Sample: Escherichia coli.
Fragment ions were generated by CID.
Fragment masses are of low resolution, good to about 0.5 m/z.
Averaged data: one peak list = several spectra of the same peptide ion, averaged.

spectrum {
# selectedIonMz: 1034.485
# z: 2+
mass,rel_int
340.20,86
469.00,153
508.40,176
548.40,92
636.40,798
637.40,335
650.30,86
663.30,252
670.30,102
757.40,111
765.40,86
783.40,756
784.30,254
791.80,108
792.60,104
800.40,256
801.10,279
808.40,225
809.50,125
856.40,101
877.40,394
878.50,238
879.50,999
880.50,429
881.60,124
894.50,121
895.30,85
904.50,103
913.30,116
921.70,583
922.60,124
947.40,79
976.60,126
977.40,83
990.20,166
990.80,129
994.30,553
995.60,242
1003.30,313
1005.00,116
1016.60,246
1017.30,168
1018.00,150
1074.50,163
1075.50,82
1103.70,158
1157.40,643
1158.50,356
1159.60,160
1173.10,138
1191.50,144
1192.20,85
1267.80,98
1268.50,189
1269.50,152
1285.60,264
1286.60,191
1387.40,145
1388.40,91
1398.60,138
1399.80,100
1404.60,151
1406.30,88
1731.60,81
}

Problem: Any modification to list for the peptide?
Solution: Yes, the peptide carries cyclisation to pyroglutamate on Q1.

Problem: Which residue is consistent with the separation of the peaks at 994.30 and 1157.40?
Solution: The spacing comes out at 163.10. That corresponds to tyrosine (Y), residue mass 163.06.

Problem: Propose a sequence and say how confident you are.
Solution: Q(pyro)DIESNLQYDAGDKGIYR
ID confidence: high, 99%
Not ruled out: none found

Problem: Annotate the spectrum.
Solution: y4 = 508.40, y5 +K = 636.40, y7 +GD = 808.40, y8 +A = 879.50, y9 +D = 994.30, y10 +Y = 1157.40, y11 +Q = 1285.60, y12 +L = 1398.60, y16^2 = 921.70, b3 +Q(pyro)DI = 340.20, b6 +ESN = 670.30, b7 +L = 783.40, b9 +QY = 1074.50, b17^2 = 947.40, b7-H2O = 765.40, b8-NH3 = 894.50, a13 = 1404.60, y5 iso1 = 637.40, b7 iso1 = 784.30, y7 iso1 = 809.50, y8 iso1 = 880.50, b9 iso1 = 1075.50, y10 iso1 = 1158.50, y11 iso1 = 1286.60

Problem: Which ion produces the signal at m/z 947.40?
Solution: That peak, m/z 947.40, is b17^2: the first 17 residues (QDIESNLQYDAGDKGIY), charge 2+.